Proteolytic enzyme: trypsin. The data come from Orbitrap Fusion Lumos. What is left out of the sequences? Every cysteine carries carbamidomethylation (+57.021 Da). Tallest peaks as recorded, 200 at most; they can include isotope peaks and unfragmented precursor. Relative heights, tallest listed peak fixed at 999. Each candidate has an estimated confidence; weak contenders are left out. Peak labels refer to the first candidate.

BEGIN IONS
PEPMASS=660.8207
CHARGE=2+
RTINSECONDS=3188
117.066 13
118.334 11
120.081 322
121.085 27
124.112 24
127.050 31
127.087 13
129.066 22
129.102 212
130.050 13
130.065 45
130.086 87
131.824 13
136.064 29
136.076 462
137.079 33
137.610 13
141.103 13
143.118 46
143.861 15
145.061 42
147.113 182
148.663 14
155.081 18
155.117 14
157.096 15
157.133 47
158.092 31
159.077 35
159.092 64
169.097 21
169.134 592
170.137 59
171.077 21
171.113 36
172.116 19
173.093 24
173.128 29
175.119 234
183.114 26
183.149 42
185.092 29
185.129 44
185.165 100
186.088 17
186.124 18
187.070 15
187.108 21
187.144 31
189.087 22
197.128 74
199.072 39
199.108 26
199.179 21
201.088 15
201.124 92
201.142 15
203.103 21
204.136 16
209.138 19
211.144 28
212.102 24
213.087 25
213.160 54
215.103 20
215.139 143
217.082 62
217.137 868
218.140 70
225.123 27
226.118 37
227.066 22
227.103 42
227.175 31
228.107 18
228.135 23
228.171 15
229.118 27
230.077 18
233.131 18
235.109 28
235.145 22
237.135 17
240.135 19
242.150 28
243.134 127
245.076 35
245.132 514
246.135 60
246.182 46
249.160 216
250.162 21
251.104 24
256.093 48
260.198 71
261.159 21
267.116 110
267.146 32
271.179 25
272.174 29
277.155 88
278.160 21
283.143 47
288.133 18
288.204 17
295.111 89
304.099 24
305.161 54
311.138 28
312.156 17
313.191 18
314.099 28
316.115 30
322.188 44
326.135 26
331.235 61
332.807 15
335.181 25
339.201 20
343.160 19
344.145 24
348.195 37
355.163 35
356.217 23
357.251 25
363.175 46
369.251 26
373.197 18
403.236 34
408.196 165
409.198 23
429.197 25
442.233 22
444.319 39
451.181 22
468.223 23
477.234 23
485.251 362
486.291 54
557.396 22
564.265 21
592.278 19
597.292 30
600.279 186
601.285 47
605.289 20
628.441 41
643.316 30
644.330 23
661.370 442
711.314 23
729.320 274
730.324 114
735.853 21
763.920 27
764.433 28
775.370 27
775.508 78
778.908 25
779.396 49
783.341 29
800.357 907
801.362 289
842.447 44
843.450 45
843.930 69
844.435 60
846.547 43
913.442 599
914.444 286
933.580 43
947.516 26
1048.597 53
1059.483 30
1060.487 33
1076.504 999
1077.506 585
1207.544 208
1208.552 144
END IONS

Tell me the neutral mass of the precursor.
By the relation M = (m/z − 1.00728) × 2, M is 1319.627 Da.

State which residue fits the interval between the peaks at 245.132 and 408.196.
The distance between the peaks is 163.064, which fits the residue mass of tyrosine (Y), 163.063.

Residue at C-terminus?
Arginine, R.

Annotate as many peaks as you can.
120.081 is immonium F | 121.085 is immonium F+i | 136.076 is immonium Y | 137.079 is immonium Y+i | 157.133 is internal-LA-28 | 158.092 is y1-17 | 173.093 is internal-AE-28 | 175.119 is y1 | 185.129 is internal-LA | 201.088 is internal-AE | 217.082 is internal-ED-28 | 217.137 is a2 | 218.140 is a2+i | 227.066 is internal-ED-18 | 245.076 is internal-ED | 245.132 is b2 | 246.135 is b2+i | 249.160 is internal-YL-28 | 250.162 is internal-YL-28+i | 267.116 is internal-MY-28 | 277.155 is internal-YL | 278.160 is internal-YL+i | 283.143 is internal-YF-28 | 295.111 is internal-MY | 305.161 is y2-17 | 311.138 is internal-YF | 316.115 is internal-AED | 322.188 is y2 | 348.195 is internal-YLA | 408.196 is b3 | 409.198 is b3+i | 429.197 is internal-LAED | 468.223 is y3-17 | 477.234 is internal-YLAE | 485.251 is y3 | 600.279 is y4 | 601.285 is y4+i | 711.314 is y5-18 | 729.320 is y5 | 730.324 is y5+i | 800.357 is y6 | 801.362 is y6+i | 913.442 is y7 | 914.444 is y7+i | 1059.483 is y8-17 | 1060.487 is y8-17+i | 1076.504 is y8 | 1077.506 is y8+i | 1207.544 is y9 | 1208.552 is y9+i

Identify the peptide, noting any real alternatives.
IMYLAEDYFR
Reliability: 0.99

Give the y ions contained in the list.
y1, y2, y3, y4, y5, y6, y7, y8 and y9.

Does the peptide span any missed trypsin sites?
Missed sites: 0.

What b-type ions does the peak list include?
b2 and b3.

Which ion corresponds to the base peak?
m/z 1076.504, ion y8, the last 8 residues (YLAEDYFR), charge 1+.